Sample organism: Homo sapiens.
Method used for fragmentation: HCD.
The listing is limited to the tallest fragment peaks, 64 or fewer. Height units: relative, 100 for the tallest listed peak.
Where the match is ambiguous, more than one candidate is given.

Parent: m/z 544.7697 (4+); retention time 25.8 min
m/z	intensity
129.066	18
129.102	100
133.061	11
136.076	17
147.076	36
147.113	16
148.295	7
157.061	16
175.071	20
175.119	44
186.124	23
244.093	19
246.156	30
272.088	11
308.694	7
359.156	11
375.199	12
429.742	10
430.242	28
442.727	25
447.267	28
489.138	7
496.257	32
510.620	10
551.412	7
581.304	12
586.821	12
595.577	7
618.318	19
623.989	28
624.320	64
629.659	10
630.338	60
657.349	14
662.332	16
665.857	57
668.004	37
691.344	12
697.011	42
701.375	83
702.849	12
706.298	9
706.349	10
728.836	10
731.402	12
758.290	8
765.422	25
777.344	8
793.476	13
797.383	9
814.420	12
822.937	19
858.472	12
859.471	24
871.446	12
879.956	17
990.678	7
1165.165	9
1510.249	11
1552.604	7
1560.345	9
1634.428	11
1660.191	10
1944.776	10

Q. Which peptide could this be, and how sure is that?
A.
1. SSDQNDKAASAAREELKEAR, probability 99%

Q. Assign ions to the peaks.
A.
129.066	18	unassigned
129.102	100	unassigned
133.061	11	unassigned
136.076	17	unassigned
147.076	36	a(2)
147.113	16	unassigned
148.295	7	unassigned
157.061	16	b(2)-H2O
175.071	20	b(2)
175.119	44	y(1)
186.124	23	unassigned
244.093	19	internal DQ
246.156	30	y(2)
272.088	11	b(3)-H2O
308.694	7	y(5)++
359.156	11	unassigned
375.199	12	y(3)
429.742	10	unassigned
430.242	28	unassigned
442.727	25	unassigned
447.267	28	unassigned
489.138	7	unassigned
496.257	32	unassigned
510.620	10	y(14)+++
551.412	7	unassigned
581.304	12	unassigned
586.821	12	y(10)++
595.577	7	unassigned
618.318	19	unassigned
623.989	28	unassigned
624.320	64	unassigned
629.659	10	y(17)+++
630.338	60	y(11)++
657.349	14	y(12)-NH3++
662.332	16	unassigned
665.857	57	y(12)++
668.004	37	y(18)+++
691.344	12	unassigned
697.011	42	y(19)+++
701.375	83	y(13)++
702.849	12	unassigned
706.298	9	unassigned
706.349	10	unassigned
728.836	10	unassigned
731.402	12	unassigned
758.290	8	b(7)-NH3
765.422	25	y(14)++
777.344	8	unassigned
793.476	13	unassigned
797.383	9	unassigned
814.420	12	y(15)-NH3++
822.937	19	y(15)++
858.472	12	unassigned
859.471	24	unassigned
871.446	12	y(16)-NH3++
879.956	17	y(16)++
990.678	7	unassigned
1165.165	9	unassigned
1510.249	11	unassigned
1552.604	7	unassigned
1560.345	9	unassigned
1634.428	11	unassigned
1660.191	10	unassigned
1944.776	10	unassigned

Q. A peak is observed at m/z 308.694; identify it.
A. Peak m/z 308.694 -> y(5)++: the last 5 residues (LKEAR), charge 2+.

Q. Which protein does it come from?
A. Lamin-B2 (LMNB2, Q03252), residues 292 to 311.

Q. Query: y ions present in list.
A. y1, y2, y3, y5, y10, y11, y12, y13, y14, y15, y16, y17, y18 and y19.

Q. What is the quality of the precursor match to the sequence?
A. A theoretical m/z of 544.7702 puts the error at -0.9 ppm.